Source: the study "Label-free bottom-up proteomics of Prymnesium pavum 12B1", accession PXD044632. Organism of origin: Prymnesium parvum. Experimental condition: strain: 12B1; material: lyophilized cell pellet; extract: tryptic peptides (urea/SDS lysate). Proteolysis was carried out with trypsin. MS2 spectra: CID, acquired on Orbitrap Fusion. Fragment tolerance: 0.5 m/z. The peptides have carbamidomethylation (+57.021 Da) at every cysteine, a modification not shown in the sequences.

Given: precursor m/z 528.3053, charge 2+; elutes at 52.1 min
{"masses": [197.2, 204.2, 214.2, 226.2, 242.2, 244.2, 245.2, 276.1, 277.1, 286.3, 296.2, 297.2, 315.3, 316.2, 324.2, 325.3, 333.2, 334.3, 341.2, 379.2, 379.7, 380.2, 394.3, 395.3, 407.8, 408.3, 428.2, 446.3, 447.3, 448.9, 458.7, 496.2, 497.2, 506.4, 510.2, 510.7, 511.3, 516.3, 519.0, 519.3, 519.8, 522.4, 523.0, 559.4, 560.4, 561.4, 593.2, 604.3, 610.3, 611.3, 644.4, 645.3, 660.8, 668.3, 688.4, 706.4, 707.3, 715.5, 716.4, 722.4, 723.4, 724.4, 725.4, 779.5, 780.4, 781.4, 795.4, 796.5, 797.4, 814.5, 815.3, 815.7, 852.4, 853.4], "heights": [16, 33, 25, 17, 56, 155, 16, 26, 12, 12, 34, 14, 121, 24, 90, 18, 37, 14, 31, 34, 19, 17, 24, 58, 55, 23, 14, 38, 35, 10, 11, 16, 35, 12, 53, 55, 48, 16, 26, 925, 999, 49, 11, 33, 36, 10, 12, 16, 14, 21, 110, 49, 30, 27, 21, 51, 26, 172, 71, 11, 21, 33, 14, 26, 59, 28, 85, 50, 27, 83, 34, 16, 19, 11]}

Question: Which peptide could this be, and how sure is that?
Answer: QLVADTIAPK
Certainty: firm

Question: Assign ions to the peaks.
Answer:
a2: 214.2
b2: 242.2
y2: 244.2
y3: 315.3
b3-NH3: 324.2
b3: 341.2
b4-H2O: 394.3
b4-NH3: 395.3
y8 2+: 407.8
b5-NH3: 510.2
parent-H2O 2+: 519.3
b6-NH3: 611.3
y6: 644.4
y6 M+1: 645.3
y7: 715.5
y7 M+1: 716.4
b7-H2O: 723.4
b7-NH3: 724.4
b7-NH3 M+1: 725.4
b8-NH3: 795.4
y8: 814.5
y8 M+1: 815.3

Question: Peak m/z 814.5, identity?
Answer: m/z 814.5 is identified as y8, representing the last 8 residues (VADTIAPK), charge 1+.

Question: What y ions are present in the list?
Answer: y2, y3, y6, y7 and y8.

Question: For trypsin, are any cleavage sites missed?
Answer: Zero missed sites.